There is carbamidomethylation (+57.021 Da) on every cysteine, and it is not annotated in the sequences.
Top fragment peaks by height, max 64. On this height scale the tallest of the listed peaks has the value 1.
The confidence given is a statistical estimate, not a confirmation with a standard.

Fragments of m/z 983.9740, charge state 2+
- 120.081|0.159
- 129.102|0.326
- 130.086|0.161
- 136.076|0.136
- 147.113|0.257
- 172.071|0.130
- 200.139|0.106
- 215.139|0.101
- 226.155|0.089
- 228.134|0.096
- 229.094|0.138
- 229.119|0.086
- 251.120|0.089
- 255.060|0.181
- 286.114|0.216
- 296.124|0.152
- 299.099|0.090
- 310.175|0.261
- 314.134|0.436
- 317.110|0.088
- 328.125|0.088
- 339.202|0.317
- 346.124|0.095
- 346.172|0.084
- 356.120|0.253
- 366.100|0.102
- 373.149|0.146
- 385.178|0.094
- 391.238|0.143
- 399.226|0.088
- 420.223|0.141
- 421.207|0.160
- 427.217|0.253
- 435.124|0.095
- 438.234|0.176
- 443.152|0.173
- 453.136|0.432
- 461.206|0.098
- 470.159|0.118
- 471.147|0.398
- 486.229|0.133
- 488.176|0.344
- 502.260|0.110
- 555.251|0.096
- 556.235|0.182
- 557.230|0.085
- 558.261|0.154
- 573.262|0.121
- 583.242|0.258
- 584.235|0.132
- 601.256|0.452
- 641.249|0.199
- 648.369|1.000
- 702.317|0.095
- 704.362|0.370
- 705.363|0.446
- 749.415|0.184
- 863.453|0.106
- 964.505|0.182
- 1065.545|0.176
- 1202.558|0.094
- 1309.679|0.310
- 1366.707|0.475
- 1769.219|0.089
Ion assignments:
120.081	imm(F)
129.102	y1-H2O+
130.086	y1-NH3+
136.076	imm(Y)
147.113	y1+
172.071	internal GN
200.139	internal NI-CO
228.134	internal NI
229.094	internal GGN
286.114	internal GGGN
299.099	b4-H2O+
310.175	y2+
317.110	b4+
339.202	internal PLQ
356.120	b5-H2O+
420.223	y3-H2O+
421.207	y3-NH3+
438.234	y3+
470.159	b6-H2O+
471.147	b6-NH3+
488.176	b6+
573.262	a7+
583.242	b7-H2O+
584.235	b7-NH3+
601.256	b7+
641.249	b8-NH3+
648.369	y5+
749.415	y6+
863.453	y7+
964.505	y8+
1065.545	y9+
1309.679	y11+
1366.707	y12+
Top candidate: DSGGGNIGPFTTNTPLQYK (firm)
Chemical formula: C86H131N23O30 | Monoisotopic mass: 1965.9432 Da | Backbone bonds with an ion: 12 of 18 | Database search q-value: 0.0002 | From protein: Complement C1q-like protein 2 (LOC106563105, A0A1S3KZ01) | Residues: 127-145 | Organism: Salmo salar | Measured neutral mass: 1965.933 Da | Order not fixed by the main ion series: D1-G4, G5-N6, P9-F10, P15-L16

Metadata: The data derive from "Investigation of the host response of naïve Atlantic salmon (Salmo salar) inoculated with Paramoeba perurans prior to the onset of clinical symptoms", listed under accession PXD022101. This sample is of Salmo salar origin. Naive Atlantic salmon were challenged with the amoeba Paramoeba perurans, the cause of amoebic gill disease, and gill and serum were sampled from unchallenged controls and at 2, 3, 4, 7, 9, 11 and 14 days post-inoculation (four fish per timepoint). Label-free proteomics compared each timepoint with naive controls to characterise the early host immune response. This deposit holds serum runs only. Sample details: material: blood serum. Peptides were produced with trypsin as the protease. The spectra come from Q Exactive, and fragmentation was by HCD.